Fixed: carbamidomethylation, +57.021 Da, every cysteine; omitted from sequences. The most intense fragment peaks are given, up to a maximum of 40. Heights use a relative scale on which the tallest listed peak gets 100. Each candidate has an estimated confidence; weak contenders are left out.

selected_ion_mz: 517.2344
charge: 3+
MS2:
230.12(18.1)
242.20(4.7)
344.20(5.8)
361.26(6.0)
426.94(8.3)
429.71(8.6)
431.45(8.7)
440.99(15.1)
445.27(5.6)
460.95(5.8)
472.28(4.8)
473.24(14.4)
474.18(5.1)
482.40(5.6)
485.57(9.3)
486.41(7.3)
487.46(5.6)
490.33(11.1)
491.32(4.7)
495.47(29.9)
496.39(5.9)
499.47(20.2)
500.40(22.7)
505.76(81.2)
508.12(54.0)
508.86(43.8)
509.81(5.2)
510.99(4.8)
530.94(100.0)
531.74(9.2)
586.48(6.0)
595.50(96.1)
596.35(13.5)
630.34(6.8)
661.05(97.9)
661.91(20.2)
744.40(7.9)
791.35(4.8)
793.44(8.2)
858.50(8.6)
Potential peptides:
- DNMEAQQAKEETR - 99%
Elemental formula: C60H100N20O26S; Backbone bonds with an ion: 6 of 12; Neutral mass: 1548.681 Da; Order not shown by the fragments: D1-N2, Q7-K9, E10-R13
Explained peaks: 230.12 = b2, 344.20 = b3-NH3, 361.26 = b3, 431.45 = y7++, 440.99 = y11+++, 472.28 = b4-H2O, 473.24 = b4-NH3 or y12-H2O+++, 490.33 = b4, 491.32 = b4 isotope, 495.47 = y8++, 508.86 = b9++, 530.94 = y9++, 586.48 = y10-H2O++, 595.50 = y10++, 661.05 = y11++

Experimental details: The sample derives from Magallana gigas. Sample conditions: material: gill mitochondria; extract: phosphoprotein-enriched mitochondrial proteins. Protease for the digest: trypsin. Fragment tolerance: 0.5 m/z.